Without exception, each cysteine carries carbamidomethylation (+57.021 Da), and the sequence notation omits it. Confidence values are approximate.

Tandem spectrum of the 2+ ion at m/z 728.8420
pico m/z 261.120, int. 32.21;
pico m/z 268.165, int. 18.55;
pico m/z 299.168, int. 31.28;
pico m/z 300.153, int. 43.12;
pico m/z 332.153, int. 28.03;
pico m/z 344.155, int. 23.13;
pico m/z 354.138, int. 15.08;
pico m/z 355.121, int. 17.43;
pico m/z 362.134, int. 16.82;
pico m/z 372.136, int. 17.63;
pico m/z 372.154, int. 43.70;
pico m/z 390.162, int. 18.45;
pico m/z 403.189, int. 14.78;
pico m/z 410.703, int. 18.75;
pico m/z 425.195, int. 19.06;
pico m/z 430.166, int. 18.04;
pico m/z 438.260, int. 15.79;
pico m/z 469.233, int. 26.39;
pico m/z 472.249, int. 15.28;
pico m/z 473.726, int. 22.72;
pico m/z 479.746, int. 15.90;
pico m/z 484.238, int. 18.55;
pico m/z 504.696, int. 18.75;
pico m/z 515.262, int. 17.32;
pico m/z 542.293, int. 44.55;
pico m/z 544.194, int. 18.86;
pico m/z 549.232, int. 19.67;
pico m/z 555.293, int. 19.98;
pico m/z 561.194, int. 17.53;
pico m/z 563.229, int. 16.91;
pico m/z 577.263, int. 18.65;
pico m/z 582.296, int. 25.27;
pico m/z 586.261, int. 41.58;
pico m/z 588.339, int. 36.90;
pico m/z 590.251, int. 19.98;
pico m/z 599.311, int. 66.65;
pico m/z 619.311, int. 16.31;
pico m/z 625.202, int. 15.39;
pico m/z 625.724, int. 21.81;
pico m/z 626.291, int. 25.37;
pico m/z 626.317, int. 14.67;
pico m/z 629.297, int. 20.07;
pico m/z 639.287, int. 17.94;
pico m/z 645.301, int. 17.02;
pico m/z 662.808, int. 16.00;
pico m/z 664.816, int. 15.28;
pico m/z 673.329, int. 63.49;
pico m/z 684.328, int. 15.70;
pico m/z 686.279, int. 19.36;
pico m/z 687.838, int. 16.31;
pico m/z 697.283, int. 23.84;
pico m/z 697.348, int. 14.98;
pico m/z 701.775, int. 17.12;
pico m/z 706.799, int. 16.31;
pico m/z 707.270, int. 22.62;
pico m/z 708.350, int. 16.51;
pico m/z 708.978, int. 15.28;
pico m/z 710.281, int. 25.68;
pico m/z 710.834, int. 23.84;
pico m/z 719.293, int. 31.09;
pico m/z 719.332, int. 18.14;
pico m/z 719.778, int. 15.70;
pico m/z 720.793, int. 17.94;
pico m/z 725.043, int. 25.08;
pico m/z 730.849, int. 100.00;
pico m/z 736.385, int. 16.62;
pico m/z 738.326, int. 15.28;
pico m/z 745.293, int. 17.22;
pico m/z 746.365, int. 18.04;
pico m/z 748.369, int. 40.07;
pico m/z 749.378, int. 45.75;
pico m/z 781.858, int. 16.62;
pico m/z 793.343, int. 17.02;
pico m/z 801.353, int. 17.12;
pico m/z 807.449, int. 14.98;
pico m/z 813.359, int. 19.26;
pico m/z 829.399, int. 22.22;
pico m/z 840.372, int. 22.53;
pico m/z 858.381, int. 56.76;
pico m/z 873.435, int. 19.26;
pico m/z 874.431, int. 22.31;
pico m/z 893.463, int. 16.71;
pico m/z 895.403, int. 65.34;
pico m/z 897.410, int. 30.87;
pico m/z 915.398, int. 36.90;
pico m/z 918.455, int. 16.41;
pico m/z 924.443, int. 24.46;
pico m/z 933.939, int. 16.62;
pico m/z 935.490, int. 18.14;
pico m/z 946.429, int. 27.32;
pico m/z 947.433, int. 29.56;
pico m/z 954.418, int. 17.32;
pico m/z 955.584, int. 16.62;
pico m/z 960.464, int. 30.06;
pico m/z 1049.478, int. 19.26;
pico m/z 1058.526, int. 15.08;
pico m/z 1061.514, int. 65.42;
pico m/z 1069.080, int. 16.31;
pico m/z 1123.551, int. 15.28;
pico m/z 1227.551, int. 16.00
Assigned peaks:
ion	m/z
y6+	599.311
b8+	858.381
y5+	542.293
b4-H2O+	372.154
b9+	915.398
y2+	261.120
b9-H2O+	897.410
y3+	332.153
y6-NH3+	582.296
b8-H2O+	840.372
b4+	390.162
b7+	745.293
What it could be:
1. SNTSPEELGPLANQ: 70%
Neutral mass: 1455.669 Da

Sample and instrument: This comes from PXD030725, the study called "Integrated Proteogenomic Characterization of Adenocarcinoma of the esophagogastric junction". Source organism: Homo sapiens. Recorded for this sample: material: esophagogastric junction tissue. The peptides come from proteins digested with trypsin. Instrument for these spectra: autoflex.